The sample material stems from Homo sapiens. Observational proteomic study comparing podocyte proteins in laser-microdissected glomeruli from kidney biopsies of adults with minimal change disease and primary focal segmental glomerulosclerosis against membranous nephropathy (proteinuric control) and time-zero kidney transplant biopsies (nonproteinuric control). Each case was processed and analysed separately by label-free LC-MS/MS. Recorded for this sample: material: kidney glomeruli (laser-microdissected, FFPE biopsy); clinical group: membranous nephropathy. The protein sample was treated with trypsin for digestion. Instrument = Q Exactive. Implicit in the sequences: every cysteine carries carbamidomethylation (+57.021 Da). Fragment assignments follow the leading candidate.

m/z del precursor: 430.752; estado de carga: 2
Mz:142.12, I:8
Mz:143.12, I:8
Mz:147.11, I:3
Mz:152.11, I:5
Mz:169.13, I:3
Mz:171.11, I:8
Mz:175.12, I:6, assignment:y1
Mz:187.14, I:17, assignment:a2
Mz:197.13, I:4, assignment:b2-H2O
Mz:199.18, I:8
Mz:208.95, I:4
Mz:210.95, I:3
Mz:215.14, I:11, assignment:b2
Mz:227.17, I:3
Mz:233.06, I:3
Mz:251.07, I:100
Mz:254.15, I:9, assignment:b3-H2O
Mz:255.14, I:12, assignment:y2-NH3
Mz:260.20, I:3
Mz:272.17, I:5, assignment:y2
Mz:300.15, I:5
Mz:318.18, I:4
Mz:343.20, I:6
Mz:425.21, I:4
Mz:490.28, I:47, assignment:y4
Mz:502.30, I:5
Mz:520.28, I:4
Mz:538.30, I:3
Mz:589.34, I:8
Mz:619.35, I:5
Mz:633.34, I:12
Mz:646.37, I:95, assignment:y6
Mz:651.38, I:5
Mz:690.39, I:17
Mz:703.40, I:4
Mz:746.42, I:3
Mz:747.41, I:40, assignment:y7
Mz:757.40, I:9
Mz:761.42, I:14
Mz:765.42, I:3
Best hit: LTGVFAPR
How sure: 90%
Alternative assignments: none in contention
Formula: C40H65N11O10; Precursor neutral mass: 859.489 Da; Residues the ladder does not order: G3-V4, F5-A6